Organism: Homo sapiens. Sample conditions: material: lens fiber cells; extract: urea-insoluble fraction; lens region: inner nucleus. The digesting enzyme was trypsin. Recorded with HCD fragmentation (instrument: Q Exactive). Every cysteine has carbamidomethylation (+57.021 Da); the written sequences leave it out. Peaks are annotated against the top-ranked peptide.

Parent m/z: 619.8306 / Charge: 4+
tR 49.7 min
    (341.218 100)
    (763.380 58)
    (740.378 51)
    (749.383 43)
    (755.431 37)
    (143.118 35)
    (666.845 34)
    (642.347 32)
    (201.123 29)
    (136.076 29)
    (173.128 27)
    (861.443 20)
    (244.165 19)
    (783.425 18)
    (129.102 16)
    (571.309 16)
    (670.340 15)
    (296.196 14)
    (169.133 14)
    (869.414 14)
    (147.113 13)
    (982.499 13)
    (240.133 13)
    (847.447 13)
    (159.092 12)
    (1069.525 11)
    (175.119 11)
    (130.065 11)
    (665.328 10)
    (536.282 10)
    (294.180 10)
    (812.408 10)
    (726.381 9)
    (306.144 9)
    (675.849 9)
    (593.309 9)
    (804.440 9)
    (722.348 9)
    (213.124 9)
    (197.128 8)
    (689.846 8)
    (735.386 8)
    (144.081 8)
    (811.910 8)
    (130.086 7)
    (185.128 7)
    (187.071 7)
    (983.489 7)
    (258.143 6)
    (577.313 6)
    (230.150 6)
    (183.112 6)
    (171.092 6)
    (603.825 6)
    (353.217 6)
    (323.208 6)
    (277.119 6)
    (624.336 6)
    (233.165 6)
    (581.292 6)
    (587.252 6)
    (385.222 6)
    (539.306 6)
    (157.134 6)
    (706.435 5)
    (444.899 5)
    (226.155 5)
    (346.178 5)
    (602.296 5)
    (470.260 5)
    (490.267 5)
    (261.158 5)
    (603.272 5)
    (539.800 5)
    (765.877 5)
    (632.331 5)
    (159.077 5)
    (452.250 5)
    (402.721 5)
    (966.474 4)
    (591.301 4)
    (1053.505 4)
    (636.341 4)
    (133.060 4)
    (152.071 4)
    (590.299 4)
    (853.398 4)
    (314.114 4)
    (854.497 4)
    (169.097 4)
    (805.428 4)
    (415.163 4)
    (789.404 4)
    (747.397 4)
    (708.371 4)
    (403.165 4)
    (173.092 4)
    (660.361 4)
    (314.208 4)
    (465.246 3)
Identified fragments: 147.11 -> y1, 244.17 -> y2, 341.22 -> y3, 470.26 -> y4, 571.31 -> y5, 642.35 -> y6, 755.43 -> y7, 854.50 -> y8, 982.50 -> y17^2+, 385.22 -> b3, 539.31 -> b8^2+, 603.83 -> b9^2+, 632.33 -> b10^2+, 689.85 -> b11^2+, 763.38 -> b12^2+, 811.91 -> b13^2+, 861.44 -> b14^2+, 129.10 -> y1-H2O, 130.09 -> y1-NH3, 226.16 -> y2-H2O, 323.21 -> y3-H2O, 452.25 -> y4-H2O, 159.09 -> Imm-W, 812.41 -> b13^2+ M+1
Interpretation: LRDKQWHLEGS[Formyl]FPVLATEPPK
P(correct): 0.85
Formula: C114H174N30O32
Precursor mass error: +0.9 ppm
Share of listed intensity explained: 36%
Cleavages seen: 15 of 20
Protein's organism: Homo sapiens
Observed mass: 2475.293 Da
Order not fixed by the main ion series: L1-D3, Q5-L8